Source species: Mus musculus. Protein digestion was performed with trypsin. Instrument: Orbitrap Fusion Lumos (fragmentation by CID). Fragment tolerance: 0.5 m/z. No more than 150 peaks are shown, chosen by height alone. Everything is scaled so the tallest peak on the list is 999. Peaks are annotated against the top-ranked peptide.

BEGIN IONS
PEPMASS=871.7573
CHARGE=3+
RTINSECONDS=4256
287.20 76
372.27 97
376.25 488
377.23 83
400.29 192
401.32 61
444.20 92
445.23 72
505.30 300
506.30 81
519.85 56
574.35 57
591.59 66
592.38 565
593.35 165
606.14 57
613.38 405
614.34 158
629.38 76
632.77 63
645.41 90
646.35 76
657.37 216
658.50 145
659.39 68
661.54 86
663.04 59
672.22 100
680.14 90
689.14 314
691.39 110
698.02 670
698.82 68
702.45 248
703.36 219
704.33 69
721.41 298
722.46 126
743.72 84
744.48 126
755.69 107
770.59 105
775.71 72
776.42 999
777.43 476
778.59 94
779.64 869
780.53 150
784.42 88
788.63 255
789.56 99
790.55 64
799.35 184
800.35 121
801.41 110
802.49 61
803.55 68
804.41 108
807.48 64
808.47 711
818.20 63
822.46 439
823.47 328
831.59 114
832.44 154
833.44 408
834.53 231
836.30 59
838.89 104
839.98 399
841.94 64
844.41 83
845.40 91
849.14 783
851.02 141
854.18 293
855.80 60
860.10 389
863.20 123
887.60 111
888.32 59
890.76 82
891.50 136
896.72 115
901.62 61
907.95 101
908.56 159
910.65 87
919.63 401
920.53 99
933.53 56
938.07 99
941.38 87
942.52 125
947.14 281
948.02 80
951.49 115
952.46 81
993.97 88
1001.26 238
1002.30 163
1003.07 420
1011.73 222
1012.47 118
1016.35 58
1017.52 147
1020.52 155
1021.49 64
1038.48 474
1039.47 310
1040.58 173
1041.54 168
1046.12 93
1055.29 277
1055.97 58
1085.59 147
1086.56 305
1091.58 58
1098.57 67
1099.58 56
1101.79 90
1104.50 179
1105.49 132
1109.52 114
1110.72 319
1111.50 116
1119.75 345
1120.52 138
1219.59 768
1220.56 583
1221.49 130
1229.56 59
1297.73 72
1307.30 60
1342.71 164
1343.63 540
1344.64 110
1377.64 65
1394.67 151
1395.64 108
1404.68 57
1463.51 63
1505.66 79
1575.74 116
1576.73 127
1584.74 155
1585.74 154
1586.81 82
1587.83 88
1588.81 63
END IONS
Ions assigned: y1 376.25, y2 505.30, y3 592.38, y4 721.41, y5 822.46, y6 951.49, y7 1038.48, y7^2 519.85, y8 1109.52, y10 1297.73, y11 1394.67, y11^2 698.02, y12^2 755.69, y13^2 799.35, y16^2 919.63, y17^2 1001.26, b5 613.38, b6 776.42, b7 833.44, b9 1017.52, b11 1219.59, b13^2 702.45, b15 1575.74, b15^2 788.63, b17^2 896.72, b18^2 947.14, b19^2 1011.73, b20^2 1055.29, b21^2 1119.75, y3-H2O 574.35, y5-H2O 804.41, y6-H2O 933.53, y7-H2O 1020.52, y8-H2O 1091.58, y11-NH3 1377.64, b10-H2O 1086.56, b15-H2O^2 779.64, b17-H2O^2 887.60, b18-H2O^2 938.07, b20-H2O^2 1046.12, b21-H2O^2 1110.72, b10 or y20-H2O^2 1104.50, y1 isotope 377.23, y2 isotope 506.30, y3 isotope 593.35, b5 isotope 614.34, y4 isotope 722.46, b6 isotope 777.43, b7 isotope 834.53, y6 isotope 952.46, y7 isotope 1039.47, b11 isotope 1220.56, y11 isotope 1395.64, b15 isotope 1576.73
Putative IDs:
1. [+229.1629]-TGGPAYGPSSDPSTASETESEK[+229.1629] 0.99
Modifications: a TMT 6/10/11-plex tag on the N-terminus and a TMT 6/10/11-plex tag on K22; Formula: C104[13C]8H175N25[15N]2O44; Calculated mass: 2612.2495 Da; Precursor error: +0.2 ppm; Share of listed intensity explained: 53%; Bond coverage: 16 of 21; Order taken from the database: T1-A5, P8-S9